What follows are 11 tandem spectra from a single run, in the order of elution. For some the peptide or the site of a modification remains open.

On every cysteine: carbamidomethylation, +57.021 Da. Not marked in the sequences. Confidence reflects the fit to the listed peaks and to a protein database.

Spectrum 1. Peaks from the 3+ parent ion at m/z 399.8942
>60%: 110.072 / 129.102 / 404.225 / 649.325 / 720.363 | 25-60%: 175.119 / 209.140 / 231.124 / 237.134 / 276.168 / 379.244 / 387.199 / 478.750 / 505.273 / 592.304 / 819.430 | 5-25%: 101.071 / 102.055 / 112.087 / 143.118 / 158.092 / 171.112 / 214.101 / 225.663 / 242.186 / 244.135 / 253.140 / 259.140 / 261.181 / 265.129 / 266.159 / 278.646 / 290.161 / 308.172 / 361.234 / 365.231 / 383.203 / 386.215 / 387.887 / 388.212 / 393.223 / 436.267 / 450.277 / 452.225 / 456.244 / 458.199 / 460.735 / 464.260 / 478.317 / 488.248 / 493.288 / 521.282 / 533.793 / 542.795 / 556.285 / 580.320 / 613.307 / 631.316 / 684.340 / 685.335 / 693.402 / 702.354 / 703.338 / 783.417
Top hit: IKHVAGSTQTR - 0.99
Peak annotations: imm Q 101.071; imm H 110.072; imm R-NH3 112.087; int. VA-CO 143.118; y1-NH3 158.092; int. VA 171.112; y1 175.119; int. HV-CO 209.140; int. HV 237.134; b2 242.186; y4-H2O++ 244.135; y4++ 253.140; y2-NH3 259.140; int. KH 266.159; y2 276.168; int. HVA 308.172; b3-H2O 361.234; int. KHV 365.231; b3 379.244; y3-H2O 386.215; y3-NH3 387.199; y3 404.225; int. KHVA 436.267; b4 478.317; y9++ 478.750; y4-NH3 488.248; y4 505.273; y10-H2O++ 533.793; y10++ 542.795; y5 592.304; y6-H2O 631.316; y6 649.325; b7 693.402; y7-H2O 702.354; y7-NH3 703.338; y7 720.363; y8 819.430

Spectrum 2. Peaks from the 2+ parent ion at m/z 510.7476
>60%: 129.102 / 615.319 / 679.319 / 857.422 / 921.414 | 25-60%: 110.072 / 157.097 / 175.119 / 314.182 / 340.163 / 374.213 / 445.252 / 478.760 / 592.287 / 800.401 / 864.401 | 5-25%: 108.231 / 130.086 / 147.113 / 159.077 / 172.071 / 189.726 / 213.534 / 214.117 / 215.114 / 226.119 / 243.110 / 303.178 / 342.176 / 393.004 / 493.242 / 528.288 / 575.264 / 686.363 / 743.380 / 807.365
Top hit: VGGGASM[Oxidation]AAQR - 0.99
Peak annotations: a2 129.102; b2 157.097; int. AS 159.077; int. GGG 172.071; y1 175.119; b3 214.117; int. GGGA 243.110; y2 303.178; a5 314.182; y6++ 340.163; b5 342.176; y3 374.213; y4 445.252; y5-CH4SO 528.288; y5-NH3 575.264; y5 592.287; y6-CH4SO 615.319; y6 679.319; y8-CH4SO 743.380; y9-CH4SO 800.401; y10-CH4SO 857.422; y9 864.401; y10 921.414

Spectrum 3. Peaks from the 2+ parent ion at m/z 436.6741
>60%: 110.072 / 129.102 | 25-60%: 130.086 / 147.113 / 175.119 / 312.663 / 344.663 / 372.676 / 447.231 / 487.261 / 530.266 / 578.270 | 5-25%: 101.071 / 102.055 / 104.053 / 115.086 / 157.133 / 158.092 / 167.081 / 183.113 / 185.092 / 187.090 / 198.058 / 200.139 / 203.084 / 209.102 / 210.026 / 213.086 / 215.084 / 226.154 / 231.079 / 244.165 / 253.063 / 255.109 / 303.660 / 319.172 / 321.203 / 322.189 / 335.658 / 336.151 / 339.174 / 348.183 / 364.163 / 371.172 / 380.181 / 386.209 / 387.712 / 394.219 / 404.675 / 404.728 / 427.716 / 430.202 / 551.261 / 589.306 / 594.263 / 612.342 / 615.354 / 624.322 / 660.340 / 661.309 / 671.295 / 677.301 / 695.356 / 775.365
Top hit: M[Oxidation]MM[Oxidation]QSGR - 0.40; M[Oxidation]M[Oxidation]MQSGR - 0.35; MM[Oxidation]M[Oxidation]QSGR - 0.15
The peaks do not settle the modification site.
Peak annotations under the best match: imm Q 101.071; imm M 104.053; y1-NH3 158.092; y1 175.119; b2-CH4SO 215.084; y3 319.172; parent-CH4SO++ 404.675; y4-NH3 430.202; y4 447.231; y5-CH4SO 530.266; y5 594.263; y6-CH4SO 661.309

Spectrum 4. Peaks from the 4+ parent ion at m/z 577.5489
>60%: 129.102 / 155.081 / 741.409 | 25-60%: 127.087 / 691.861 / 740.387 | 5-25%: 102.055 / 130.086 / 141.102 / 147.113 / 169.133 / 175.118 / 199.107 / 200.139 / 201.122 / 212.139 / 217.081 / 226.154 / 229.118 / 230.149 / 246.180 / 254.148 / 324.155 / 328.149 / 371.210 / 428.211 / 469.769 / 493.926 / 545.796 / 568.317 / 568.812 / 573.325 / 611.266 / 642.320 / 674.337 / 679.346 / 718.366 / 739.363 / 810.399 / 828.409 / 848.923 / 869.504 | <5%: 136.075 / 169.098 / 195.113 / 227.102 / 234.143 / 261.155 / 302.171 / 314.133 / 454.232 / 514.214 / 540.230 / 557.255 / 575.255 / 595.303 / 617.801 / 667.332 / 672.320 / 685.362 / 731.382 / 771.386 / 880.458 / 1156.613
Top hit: GPVETKSEPPESEAKPAPTEVK - 0.90
Peak annotations: imm E 102.055; a2 127.087; y1-H2O 129.102; y1-NH3 130.086; int. PA-CO 141.102; y1 147.113; b2 155.081; int. PA 169.098; int. PP 195.113; int. PT 199.107; int. AK 200.139; int. VE-CO 201.122; int. TK-H2O 212.139; int. SE 217.081; a3 226.154; int. EP 227.102; int. VE 229.118; int. TK 230.149; y2 246.180; b3 254.148; int. SEP 314.133; int. EPP 324.155; int. PTE 328.149; y7++ 371.210; b9-H2O++ 454.232; y14+++ 493.926; int. PESEA 514.214; int. PPESE 540.230; y5 573.325; b6-NH3 595.303; int. PPESEA 611.266; y13++ 691.861; y20+++ 718.366; y14-H2O++ 731.382; y14++ 740.387; y7 741.409; b8-H2O 810.399; b8 828.409; y8 869.504; y11 1156.613

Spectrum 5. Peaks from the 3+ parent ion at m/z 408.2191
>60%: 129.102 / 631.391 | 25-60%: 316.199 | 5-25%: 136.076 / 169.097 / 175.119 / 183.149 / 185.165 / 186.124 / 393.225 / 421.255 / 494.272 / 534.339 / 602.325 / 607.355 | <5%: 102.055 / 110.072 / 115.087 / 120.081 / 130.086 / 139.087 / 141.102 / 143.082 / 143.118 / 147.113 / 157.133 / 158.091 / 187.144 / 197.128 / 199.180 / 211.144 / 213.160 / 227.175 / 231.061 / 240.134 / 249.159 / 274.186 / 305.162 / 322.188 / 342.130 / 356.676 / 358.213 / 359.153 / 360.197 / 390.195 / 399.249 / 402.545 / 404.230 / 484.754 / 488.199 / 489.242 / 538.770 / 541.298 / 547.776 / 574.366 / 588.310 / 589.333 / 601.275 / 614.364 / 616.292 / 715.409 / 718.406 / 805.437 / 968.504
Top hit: KDDEKLTAFR - 0.90
Peak annotations: imm E 102.055; imm F 120.081; y1-NH3 158.091; y1 175.119; y2-NH3 305.162; y2 322.188; b3-NH3 342.130; b6-NH3++ 356.676; b3 359.153; y3 393.225; parent-NH3+++ 402.545; b4 488.199; y4 494.272; y9-H2O++ 538.770; y9++ 547.776; y5 607.355; b5 616.292

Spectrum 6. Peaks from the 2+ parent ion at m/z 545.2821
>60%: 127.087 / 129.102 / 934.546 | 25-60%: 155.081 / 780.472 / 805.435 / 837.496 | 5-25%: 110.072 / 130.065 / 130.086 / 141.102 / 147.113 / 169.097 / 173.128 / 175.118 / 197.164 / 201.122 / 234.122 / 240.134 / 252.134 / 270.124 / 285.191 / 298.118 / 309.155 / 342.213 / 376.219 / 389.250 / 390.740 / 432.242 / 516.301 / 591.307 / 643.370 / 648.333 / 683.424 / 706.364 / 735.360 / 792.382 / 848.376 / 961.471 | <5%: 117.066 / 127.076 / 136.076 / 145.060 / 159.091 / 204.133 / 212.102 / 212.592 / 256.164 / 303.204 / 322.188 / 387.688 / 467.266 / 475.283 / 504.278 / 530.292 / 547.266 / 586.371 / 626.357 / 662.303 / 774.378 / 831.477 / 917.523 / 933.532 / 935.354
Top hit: KLWDDEGVK - 0.90
Peak annotations: y1-H2O 129.102; y1-NH3 130.086; y1 147.113; imm W 159.091; y3-H2O 285.191; y3 303.204; y4 432.242; y5 547.266; y6 662.303; y7 848.376; y8 961.471
Further peaks fit a co-eluting peptide: GPPGPPGGVVVR (2+, m/z 544.81): b2 155.081; y1 175.118; b3 252.134; b4 309.155; y6 586.371; y7 683.424; y8 780.472; y9 837.496; y10 934.546

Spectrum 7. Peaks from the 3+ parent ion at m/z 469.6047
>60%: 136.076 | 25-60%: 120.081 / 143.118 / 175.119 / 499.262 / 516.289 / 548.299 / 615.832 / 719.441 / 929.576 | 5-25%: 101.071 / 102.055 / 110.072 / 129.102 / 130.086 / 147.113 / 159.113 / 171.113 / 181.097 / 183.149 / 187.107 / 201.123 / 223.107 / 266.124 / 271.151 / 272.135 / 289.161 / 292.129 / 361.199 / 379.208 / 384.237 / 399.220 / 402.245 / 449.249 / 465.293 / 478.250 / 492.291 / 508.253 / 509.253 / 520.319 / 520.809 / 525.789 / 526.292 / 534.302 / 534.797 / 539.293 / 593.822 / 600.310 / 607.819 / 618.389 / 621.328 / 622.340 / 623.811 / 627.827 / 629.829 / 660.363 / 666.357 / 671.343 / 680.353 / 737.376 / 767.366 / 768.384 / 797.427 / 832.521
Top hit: VSYQPITTTLKR - 0.99
Peak annotations: imm Q 101.071; imm Y 136.076; a2 159.113; y1 175.119; b2 187.107; y8++ 465.293; y9-H2O++ 520.319; y9-NH3++ 520.809; y5 618.389; b6-NH3 671.343; y6 719.441; y7 832.521; y8 929.576

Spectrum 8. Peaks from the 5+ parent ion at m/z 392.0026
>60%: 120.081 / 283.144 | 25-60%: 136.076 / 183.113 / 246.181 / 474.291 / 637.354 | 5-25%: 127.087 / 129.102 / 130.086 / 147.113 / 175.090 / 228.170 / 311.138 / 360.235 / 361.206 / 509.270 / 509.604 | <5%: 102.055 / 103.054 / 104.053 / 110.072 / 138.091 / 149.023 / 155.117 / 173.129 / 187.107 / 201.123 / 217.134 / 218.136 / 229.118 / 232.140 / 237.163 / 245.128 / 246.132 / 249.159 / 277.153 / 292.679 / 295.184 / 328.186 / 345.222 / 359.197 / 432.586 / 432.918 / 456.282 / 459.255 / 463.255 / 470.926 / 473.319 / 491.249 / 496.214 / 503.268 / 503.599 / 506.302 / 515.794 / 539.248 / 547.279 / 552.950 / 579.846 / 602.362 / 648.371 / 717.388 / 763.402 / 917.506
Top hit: EVAMDDHKLSLDELGRK - 0.99
Peak annotations: a1 102.055; imm M 104.053; imm H 110.072; y1-H2O 129.102; y1-NH3 130.086; y1 147.113; a2 201.123; b2 229.118; y4++ 237.163; y5-H2O++ 292.679; y6++ 359.197; y3 360.235; y11+++ 432.586; y11+++ 13C 432.918; y8++ 459.255; y12+++ 470.926; y4 473.319; y13+++ 509.270; y13+++ 13C 509.604; y9++ 515.794; y14+++ 552.950; y10++ 579.846; y5 602.362; y11++ 648.371; y6 717.388; y13++ 763.402; y8 917.506

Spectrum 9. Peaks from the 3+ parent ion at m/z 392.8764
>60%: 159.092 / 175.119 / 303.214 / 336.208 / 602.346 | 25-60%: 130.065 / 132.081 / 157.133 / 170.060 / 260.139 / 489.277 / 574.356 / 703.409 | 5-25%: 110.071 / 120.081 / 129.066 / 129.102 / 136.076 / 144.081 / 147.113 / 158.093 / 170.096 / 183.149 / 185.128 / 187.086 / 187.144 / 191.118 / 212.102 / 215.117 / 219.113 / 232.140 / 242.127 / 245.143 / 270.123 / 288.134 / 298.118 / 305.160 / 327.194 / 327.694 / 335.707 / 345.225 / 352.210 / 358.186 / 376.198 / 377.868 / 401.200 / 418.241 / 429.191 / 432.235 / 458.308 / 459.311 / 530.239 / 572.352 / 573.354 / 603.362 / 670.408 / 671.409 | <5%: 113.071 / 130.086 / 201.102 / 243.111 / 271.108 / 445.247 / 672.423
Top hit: WTWTIADKR - 0.99
Peak annotations: y1-NH3 158.093; imm W 159.092; y1 175.119; y4++ 245.143; a2 260.139; b2-H2O 270.123; b2 288.134; y2 303.214; y6++ 352.210; int. TIAD 401.200; y3 418.241; y7++ 445.247; y4 489.277; y6 703.409

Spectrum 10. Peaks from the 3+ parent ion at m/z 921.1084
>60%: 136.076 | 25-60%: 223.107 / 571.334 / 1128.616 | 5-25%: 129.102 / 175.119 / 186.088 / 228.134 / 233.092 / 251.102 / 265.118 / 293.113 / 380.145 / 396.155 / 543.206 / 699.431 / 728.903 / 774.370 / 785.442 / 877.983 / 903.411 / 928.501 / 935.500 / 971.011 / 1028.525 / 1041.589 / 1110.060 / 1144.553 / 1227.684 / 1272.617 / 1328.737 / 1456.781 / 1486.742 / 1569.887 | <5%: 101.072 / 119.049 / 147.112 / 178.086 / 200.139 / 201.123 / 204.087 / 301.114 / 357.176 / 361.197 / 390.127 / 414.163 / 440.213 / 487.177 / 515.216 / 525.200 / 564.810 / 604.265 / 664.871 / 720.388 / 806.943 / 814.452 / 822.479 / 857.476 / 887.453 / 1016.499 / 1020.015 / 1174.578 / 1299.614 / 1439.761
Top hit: YSYEYDADGQLQTVSINDKPLWR - 0.99
Peak annotations: imm Q 101.072; imm Y 136.076; y1 175.119; int. GQ 186.088; int. TV 201.123; a2 223.107; b2-H2O 233.092; b2 251.102; int. YE-CO 265.118; int. YE 293.113; int. DGQ 301.114; y2 361.197; int. SYE 380.145; b3-H2O 396.155; b3 414.163; a4 515.216; b4-H2O 525.200; b4 543.206; y9++ 564.810; y4 571.334; y11++ 664.871; y5 699.431; y12-NH3++ 720.388; y12++ 728.903; y13++ 785.442; y6 814.452; y15++ 877.983; y7 928.501; y16++ 935.500; y17++ 971.011; y18-NH3++ 1020.015; y18++ 1028.525; y8 1041.589; y19++ 1110.060; y9 1128.616; y20++ 1174.578; y10 1227.684; y22++ 1299.614; y11 1328.737; y12-NH3 1439.761; y12 1456.781; y13 1569.887
Further peaks fit a co-eluting peptide: NLETLQQELGIEGENR (2+, m/z 921.96): b2 228.134; b3 357.176; y5 604.265; y7 774.370; y8 887.453; y9 1016.499; y10 1144.553; y11 1272.617; y13 1486.742

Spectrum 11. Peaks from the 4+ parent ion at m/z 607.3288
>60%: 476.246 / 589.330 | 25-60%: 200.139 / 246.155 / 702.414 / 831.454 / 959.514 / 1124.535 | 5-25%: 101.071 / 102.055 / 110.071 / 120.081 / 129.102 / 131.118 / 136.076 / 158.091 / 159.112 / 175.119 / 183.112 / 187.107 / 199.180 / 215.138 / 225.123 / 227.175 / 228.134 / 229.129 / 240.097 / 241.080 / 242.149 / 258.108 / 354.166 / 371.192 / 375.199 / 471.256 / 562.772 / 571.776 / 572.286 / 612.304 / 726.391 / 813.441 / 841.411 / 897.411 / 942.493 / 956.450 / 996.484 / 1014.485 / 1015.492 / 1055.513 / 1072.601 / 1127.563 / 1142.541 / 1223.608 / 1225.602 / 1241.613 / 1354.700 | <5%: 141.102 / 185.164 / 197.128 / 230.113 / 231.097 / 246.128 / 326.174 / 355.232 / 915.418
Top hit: NLFTHLDDVSVLLQEIITEAR - 0.99
Peak annotations: imm Q 101.071; imm E 102.055; imm H 110.071; imm F 120.081; y1-NH3 158.091; int. VS-CO 159.112; y1 175.119; int. VS 187.107; int. IT-H2O 197.128; int. LL-CO 199.180; a2 200.139; int. IT 215.138; int. LL 227.175; b2 228.134; y2-NH3 229.129; y4-NH3++ 230.113; int. TE 231.097; int. QE-H2O 240.097; int. LQ 242.149; y2 246.155; int. QE 258.108; int. LLQ 355.232; int. LQE 371.192; b3 375.199; y8-H2O++ 471.256; b4 476.246; b10-H2O++ 562.772; b10++ 571.776; y5 589.330; b11-H2O++ 612.304; y6 702.414; b6 726.391; y7-H2O 813.441; y7 831.454; b7 841.411; y8-NH3 942.493; b8 956.450; y8 959.514; b9 1055.513; y9 1072.601; b10-H2O 1124.535; b10 1142.541; b11-H2O 1223.608; b11 1241.613; b12 1354.700

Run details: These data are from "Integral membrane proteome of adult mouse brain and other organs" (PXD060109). This one is from Mus musculus. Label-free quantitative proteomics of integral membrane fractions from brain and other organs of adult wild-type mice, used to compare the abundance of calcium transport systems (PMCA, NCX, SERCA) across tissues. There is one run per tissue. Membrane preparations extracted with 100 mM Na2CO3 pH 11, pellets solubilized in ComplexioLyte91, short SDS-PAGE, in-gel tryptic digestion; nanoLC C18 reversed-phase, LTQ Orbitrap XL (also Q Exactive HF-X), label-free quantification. Recorded for this sample: genotype: wild type; material: forebrain; extract: integral membrane fraction (carbonate-extracted); time: adult. Proteins were proteolysed with trypsin.